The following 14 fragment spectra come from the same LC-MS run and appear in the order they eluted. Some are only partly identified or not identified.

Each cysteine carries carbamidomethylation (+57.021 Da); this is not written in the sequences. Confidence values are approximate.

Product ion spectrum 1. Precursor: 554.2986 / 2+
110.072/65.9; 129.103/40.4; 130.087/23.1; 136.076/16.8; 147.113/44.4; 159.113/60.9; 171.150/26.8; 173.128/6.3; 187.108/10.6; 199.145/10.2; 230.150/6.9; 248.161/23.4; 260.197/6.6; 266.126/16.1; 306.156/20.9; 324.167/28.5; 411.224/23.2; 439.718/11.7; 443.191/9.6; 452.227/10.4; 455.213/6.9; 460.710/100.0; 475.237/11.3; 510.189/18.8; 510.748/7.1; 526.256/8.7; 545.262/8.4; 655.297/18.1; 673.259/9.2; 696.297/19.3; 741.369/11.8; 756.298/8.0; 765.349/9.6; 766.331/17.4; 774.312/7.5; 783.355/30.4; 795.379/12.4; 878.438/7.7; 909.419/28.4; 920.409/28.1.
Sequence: KTVETSSDIK, 0.65
Peak assignments: 129.103 [y1-18] | 130.087 [y1-17] | 147.113 [y1] | 230.150 [b2] | 260.197 [y2] | 878.438 [y8]

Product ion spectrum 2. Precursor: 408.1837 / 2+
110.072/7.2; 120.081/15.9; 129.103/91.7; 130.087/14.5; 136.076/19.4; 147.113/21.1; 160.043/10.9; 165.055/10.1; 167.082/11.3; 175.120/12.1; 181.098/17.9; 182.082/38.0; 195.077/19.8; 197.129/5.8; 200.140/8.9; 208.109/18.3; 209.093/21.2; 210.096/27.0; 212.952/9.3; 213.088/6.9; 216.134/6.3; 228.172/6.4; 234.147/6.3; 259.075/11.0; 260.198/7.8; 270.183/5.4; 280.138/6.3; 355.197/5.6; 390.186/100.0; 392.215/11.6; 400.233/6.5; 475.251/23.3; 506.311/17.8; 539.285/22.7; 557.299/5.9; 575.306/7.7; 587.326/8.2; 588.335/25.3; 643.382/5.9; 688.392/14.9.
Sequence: EM(ox)FGTSK, 0.85
Molecular formula: C34H54N8O13S | Monoisotopic mass: 814.3531 Da | Protein: Collagen alpha-6(VI) chain isoform X1 (LOC100535278, A0AC58H351) | Species: Danio rerio
Peak assignments: 120.081 [immonium F] | 129.103 [y1-18] | 130.087 [y1-17] | 147.113 [y1] | 213.088 [b2-64] | 216.134 [y2-18] | 234.147 [y2] | 259.075 [b2-18] | 392.215 [y4] | 539.285 [y5]

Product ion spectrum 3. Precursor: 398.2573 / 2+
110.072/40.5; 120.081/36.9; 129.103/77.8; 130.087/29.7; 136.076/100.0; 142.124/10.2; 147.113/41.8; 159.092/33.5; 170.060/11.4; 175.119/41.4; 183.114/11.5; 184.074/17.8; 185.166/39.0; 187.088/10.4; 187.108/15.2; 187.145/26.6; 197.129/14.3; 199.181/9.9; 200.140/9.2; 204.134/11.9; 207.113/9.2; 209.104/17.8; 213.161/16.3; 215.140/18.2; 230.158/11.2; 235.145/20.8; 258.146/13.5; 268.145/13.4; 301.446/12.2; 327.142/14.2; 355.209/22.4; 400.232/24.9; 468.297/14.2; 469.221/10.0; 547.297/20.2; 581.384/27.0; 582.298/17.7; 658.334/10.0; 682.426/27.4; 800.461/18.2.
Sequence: ITIIHAK, 0.95
Molecular formula: C37H66N10O9 | Monoisotopic mass: 794.5014 Da | Protein: Decorin (dcn, Q803T1) | Species: Danio rerio
Peak assignments: 110.072 [immonium H] | 129.103 [y1-18] | 130.087 [y1-17] | 147.113 [y1] | 187.145 [a2] | 197.129 [b2-18] | 200.140 [y2-18] | 215.140 [b2] | 355.209 [y3] | 468.297 [y4] | 581.384 [y5] | 682.426 [y6]

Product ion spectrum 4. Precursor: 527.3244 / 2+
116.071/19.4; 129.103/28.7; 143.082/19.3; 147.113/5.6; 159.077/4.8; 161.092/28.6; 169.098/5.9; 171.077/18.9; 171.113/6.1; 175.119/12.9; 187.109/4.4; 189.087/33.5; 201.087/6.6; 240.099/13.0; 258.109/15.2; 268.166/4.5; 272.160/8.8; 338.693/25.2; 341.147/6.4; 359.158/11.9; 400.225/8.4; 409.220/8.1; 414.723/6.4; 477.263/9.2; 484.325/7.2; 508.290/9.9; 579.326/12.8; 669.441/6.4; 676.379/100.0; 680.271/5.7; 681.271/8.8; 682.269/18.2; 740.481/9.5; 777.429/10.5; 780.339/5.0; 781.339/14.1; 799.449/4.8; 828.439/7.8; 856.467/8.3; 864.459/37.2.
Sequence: EAIAGKPVLR, 0.85
Molecular formula: C47H84N14O13 | Monoisotopic mass: 1052.6342 Da | Protein: Magnesium transporter NIPA2 isoform X1 (nipa2, A0A8M2BDB1) | Species: Danio rerio
Peak assignments: 175.119 [y1] | 201.087 [b2] | 484.325 [y4] | 669.441 [y6] | 740.481 [y7]

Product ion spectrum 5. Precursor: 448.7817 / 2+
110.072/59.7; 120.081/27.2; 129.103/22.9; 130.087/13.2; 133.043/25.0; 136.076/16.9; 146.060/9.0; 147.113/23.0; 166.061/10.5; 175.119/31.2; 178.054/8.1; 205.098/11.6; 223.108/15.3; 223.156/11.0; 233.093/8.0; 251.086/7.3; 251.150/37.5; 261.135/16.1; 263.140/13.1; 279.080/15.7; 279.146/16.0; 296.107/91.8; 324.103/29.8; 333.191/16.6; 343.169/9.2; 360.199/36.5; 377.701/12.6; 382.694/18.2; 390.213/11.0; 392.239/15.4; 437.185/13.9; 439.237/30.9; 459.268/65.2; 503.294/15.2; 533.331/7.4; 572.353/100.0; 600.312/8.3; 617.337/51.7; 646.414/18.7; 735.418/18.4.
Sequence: LHILVSSK, 0.80
Peak assignments: 110.072 [immonium H] | 129.103 [y1-18] | 130.087 [y1-17] | 147.113 [y1] | 223.156 [a2] | 251.150 [b2] | 392.239 [y7(2+)] | 533.331 [y5] | 646.414 [y6]

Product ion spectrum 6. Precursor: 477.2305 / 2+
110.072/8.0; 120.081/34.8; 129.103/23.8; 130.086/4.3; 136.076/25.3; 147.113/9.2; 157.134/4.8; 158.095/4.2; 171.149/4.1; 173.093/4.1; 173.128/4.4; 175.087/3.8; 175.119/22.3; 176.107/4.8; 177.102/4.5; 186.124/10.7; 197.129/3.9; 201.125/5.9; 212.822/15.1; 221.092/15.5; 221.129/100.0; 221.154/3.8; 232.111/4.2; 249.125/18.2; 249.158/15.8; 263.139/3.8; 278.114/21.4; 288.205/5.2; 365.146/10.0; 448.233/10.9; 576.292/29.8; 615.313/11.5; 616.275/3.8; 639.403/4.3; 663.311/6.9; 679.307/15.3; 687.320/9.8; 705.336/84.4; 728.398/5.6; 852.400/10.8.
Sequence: TFEQCIR, 0.98
Molecular formula: C40H64N12O13S | Monoisotopic mass: 952.4437 Da | Protein: Adenosine kinase (adka, Q6P3J9) | Species: Danio rerio
Peak assignments: 120.081 [immonium F] | 158.095 [y1-17] | 175.119 [y1] | 221.129 [a2] | 249.125 [b2] | 288.205 [y2] | 448.233 [y3] | 576.292 [y4] | 687.320 [y5-18] | 705.336 [y5] | 852.400 [y6]

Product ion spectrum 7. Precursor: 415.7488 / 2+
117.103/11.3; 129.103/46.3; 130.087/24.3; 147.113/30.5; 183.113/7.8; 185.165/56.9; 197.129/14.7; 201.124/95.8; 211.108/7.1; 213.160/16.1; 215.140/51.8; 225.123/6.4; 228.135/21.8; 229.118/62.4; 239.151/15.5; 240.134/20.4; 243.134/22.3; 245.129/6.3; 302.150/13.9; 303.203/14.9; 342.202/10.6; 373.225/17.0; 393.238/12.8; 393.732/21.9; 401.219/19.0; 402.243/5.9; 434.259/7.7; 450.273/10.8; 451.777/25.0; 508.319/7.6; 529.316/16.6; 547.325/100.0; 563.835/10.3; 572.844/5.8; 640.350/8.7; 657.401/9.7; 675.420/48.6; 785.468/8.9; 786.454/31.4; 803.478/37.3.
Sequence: unknown
Part of the spectrum fits: VEIVQKPFGVK, charge 3, m/z 415.25; its peaks: 147.113 [y1] | 229.118 [b2] | 303.203 [y3] | 342.202 [b3] | 450.273 [y4] | 547.325 [y5] | 675.420 [y6] | 803.478 [y7]

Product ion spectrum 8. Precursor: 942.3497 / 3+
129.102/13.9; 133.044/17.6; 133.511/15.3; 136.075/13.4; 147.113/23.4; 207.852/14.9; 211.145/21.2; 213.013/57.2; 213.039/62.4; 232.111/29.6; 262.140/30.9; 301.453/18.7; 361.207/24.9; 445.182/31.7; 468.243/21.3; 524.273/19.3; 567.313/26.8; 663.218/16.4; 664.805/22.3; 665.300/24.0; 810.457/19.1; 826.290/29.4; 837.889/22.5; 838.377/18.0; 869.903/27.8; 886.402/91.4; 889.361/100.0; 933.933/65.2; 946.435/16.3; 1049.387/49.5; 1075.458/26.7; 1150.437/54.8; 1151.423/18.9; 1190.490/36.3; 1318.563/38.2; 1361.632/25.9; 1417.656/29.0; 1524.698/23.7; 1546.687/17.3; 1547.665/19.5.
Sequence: CVCDAGYTGEDCSSLTCPNNCNDR, 0.60
Peak assignments: 133.044 [a1] | 136.075 [immonium Y] | 232.111 [a2] | 445.182 [y7(2+)] | 663.218 [b6] | 826.290 [b7] | 889.361 [y7] | 1049.387 [y8] | 1150.437 [y9]

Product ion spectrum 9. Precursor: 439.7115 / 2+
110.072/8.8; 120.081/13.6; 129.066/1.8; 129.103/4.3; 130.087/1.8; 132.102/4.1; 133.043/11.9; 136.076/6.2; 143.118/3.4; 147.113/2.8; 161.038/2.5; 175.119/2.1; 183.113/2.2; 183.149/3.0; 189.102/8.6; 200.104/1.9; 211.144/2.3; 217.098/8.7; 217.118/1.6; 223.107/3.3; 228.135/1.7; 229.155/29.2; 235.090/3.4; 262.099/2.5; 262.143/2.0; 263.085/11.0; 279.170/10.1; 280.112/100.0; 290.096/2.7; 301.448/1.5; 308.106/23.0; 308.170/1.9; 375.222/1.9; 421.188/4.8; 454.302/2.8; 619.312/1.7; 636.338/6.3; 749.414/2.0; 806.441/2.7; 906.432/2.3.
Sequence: unidentified

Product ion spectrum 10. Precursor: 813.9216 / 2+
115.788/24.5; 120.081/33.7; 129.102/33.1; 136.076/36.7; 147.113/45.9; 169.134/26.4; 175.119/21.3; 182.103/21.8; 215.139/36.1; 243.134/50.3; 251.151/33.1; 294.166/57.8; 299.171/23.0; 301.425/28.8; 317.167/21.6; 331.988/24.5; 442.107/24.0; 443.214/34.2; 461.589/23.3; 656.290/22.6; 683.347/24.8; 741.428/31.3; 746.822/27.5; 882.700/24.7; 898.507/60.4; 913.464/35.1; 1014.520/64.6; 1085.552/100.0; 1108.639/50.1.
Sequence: LEEAVATGDLPQVER, 0.98
Molecular formula: C69H115N19O26 | Monoisotopic mass: 1625.8261 Da | Protein: Conserved oligomeric Golgi complex subunit 4 (cog4, Q29RB1) | Species: Danio rerio
Peak assignments: 175.119 [y1] | 215.139 [a2] | 243.134 [b2] | 443.214 [b4] | 741.428 [y6] | 1014.520 [y9] | 1085.552 [y10]

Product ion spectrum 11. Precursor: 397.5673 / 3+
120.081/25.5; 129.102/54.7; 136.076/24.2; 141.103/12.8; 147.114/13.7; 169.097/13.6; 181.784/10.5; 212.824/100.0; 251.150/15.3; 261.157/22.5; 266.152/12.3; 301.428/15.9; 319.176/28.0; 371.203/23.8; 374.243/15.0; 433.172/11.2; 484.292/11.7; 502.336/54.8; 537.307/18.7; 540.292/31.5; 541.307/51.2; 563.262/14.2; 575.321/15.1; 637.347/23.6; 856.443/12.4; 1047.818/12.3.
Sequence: RVDLGLYLNK, 0.98
Molecular formula: C54H91N15O15 | Monoisotopic mass: 1189.6819 Da
Peak assignments: 120.081 [b2-17(2+)] | 129.102 [y1-18] | 136.076 [immonium Y] | 147.114 [y1] | 261.157 [y2] | 371.203 [b3] | 374.243 [y3] | 484.292 [b4] | 537.307 [y4] | 541.307 [b5]

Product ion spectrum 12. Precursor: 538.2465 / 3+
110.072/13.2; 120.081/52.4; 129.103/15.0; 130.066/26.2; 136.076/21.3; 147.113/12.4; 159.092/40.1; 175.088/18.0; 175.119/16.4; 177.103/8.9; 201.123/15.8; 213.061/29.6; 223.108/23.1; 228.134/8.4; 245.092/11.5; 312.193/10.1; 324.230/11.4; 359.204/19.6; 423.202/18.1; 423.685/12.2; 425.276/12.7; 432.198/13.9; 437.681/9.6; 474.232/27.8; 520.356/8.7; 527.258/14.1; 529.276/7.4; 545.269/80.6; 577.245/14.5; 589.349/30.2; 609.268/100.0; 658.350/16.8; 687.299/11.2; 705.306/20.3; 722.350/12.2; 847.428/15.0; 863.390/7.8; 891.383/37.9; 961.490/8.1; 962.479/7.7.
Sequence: not identified

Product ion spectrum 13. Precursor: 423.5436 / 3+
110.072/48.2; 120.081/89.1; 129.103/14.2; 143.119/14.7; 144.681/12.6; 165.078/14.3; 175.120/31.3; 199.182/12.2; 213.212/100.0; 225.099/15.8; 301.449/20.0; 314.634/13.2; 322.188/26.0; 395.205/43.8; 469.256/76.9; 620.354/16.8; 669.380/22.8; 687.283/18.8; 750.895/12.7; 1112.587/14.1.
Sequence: SHGNFGSIFFR, 0.95
Molecular formula: C59H81N17O15 | Monoisotopic mass: 1267.6098 Da | Protein: Sulfotransferase 6B1 (sult6b1, F1QYJ6) | Species: Danio rerio
Peak assignments: 110.072 [immonium H] | 120.081 [immonium F] | 175.120 [y1] | 225.099 [b2] | 322.188 [y2] | 469.256 [y3] | 669.380 [y5] | 687.283 [b7]

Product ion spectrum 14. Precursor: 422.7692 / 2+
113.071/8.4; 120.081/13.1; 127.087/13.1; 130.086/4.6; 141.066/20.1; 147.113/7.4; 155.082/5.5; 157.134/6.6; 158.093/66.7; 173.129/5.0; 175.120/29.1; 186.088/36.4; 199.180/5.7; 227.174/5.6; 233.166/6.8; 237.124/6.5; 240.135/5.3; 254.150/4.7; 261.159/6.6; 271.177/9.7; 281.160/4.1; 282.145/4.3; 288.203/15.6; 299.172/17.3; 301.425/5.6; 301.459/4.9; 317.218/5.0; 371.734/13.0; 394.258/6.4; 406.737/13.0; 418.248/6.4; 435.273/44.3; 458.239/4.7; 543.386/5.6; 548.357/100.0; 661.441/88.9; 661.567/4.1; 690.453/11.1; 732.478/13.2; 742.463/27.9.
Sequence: no reliable match
Part of the spectrum fits: NALLFLR, charge 2, m/z 423.76; its peaks: 175.120 [y1] | 186.088 [b2] | 288.203 [y2] | 299.172 [b3] | 435.273 [y3] | 548.357 [y4] | 661.441 [y5] | 732.478 [y6]

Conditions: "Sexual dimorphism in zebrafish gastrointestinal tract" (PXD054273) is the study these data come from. The sample derives from Danio rerio. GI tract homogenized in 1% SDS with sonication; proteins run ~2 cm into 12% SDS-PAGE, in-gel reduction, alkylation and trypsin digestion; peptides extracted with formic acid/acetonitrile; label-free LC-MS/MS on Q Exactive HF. Recorded for this sample: material: gastrointestinal tract. Proteolysis: trypsin. Fragmentation was carried out by HCD, with Q Exactive HF as the instrument.